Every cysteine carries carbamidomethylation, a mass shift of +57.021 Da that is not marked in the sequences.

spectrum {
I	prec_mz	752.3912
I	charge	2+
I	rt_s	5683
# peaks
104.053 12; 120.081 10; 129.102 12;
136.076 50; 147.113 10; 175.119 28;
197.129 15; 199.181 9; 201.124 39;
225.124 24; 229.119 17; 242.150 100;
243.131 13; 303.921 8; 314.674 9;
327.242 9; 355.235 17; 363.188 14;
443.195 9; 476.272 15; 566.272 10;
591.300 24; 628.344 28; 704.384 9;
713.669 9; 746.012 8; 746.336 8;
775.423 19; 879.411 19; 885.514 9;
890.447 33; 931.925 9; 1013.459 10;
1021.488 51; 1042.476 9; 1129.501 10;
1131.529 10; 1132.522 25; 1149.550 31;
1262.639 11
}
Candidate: GALLQMDAIDLTDK [high, 99%]
Elemental formula: C64H110N16O23S
Bonds covered: 10 of 13
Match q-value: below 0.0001
Source protein: Apoptosis-associated speck-like protein containing a CARD (Pycard, Q9EPB4)
Order taken from the database: G1-L3, T12-D13
Assignments: 147.113 = y1 +K, 363.188 = y3 +TD, 476.272 = y4 +L, 591.300 = y5 +D, 704.384 = y6 +I, 775.423 = y7 +A, 890.447 = y8 +D, 1021.488 = y9 +M, 1149.550 = y10 +Q, 1262.639 = y11 +L, 242.150 = b3 +GAL, 355.235 = b4 +L, 129.102 = y1-H2O, 1131.529 = y10-H2O, 1132.522 = y10-NH3, 566.272 = y10-H2O++, 327.242 = a4, 201.124 = int(ID-CO), 229.119 = int(ID), 104.053 = Imm-M

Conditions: Sample from Mus musculus. Experimental condition: genotype: wild type; health: healthy. Protein cleavage by trypsin. Note that the data were acquired on Q Exactive HF-X with HCD fragmentation.